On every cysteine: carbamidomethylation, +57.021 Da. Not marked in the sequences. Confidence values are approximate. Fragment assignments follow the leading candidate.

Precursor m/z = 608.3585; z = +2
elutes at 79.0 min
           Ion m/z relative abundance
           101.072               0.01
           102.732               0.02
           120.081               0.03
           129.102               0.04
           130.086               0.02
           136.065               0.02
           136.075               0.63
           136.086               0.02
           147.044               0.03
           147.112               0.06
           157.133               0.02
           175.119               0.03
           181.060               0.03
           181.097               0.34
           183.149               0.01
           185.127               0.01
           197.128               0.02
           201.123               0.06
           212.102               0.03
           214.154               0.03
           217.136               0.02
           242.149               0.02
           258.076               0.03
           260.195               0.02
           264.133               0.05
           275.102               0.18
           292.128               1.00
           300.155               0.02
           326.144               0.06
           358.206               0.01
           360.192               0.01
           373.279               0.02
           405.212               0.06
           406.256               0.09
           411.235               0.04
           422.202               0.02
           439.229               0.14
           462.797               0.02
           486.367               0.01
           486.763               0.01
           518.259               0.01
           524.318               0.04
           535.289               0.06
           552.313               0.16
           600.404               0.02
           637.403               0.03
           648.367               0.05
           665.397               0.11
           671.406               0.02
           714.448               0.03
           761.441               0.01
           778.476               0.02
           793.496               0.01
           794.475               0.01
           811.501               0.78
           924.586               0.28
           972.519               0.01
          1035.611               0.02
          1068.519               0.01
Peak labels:
y1+ 147.112
y2+ 260.195
y3+ 373.279
y4+ 486.367
y5+ 600.404
y6+ 714.448
y7+ 811.501
y7++ 406.256
y8+ 924.586
y8++ 462.797
b2+ 292.128
b3+ 405.212
y1-H2O+ 129.102
y1-NH3+ 130.086
y7-NH3+ 794.475
y9-NH3+ 1035.611
b2-NH3+ 275.102
a2+ 264.133
int(PN) 212.102
int(QI-CO) 214.154
int(QI) 242.149
int(PNN) 326.144
int(IPNN) 439.229
int(PNNLL) 552.313
int(PNNLLI) 665.397
imm. Q 101.072
imm. Y 136.075
Ranking:
* YQIPNNLLIK (confidence 99%)
Modified residues: none | Calculated monoisotopic mass: 1214.7023 Da | Precursor mass error: +0.1 ppm | Intensity explained: 79% | Backbone bonds with an ion: 8 of 9 | Observed mass: 1214.702 Da | Order not fixed by the main ion series: Y1-Q2

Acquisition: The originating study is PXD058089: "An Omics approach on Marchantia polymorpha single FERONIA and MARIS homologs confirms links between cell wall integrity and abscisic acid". The sample is from Marchantia polymorpha. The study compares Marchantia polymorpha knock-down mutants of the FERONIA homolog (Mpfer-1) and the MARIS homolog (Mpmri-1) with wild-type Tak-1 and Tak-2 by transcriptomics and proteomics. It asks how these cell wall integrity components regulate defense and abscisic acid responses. Conditions of this sample: run type: fraction series; material: thallus with rhizoids; pooled conditions: Tak-1, Tak-2, Mpfer-1, Mpmri-1; extract: strong cation exchange fractionation; fraction: SCX fraction 7. Digested with trypsin. The spectra come from Q Exactive Plus, and fragmentation was by HCD.